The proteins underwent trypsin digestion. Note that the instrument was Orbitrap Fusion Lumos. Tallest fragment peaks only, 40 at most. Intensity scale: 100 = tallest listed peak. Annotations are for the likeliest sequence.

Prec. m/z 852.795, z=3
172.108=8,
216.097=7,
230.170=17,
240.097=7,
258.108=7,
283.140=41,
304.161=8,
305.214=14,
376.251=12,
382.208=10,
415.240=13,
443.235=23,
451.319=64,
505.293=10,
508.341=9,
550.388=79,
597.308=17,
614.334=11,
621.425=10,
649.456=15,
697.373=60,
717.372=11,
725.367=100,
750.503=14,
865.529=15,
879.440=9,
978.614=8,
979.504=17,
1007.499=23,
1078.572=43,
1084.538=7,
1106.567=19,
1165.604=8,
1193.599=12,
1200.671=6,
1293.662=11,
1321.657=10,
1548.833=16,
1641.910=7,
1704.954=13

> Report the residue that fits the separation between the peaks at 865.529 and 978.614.
Measured gap 113.085 versus residue mass 113.084: a match to leucine or isoleucine (L/I).

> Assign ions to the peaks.
y(1) +K[TMTpro] (451.319); y(2) +V (550.388); y(3) +V (649.456); y(4) +T (750.503); y(5) +D (865.529); y(6) +L (978.614); b(5) (443.235); b(7) +PG (597.308); b(8) +Q (725.367); b(10) +PG (879.440); b(11) +Q (1007.499); b(12) +V (1106.567); b(13) +S (1193.599); b(14) +Q (1321.657); a(5) (415.240); a(8) (697.373); a(11) (979.504); a(12) (1078.572); a(13) (1165.604); a(14) (1293.662); internal SQ (216.097); internal QE-H2O (240.097); internal QE (258.108); internal PGQ (283.140); internal PGQV (382.208); intact tag (305.214)

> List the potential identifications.
RGAGTPGQPGQVSQQELDTVVK[TMTpro]
Chance of being right: 99%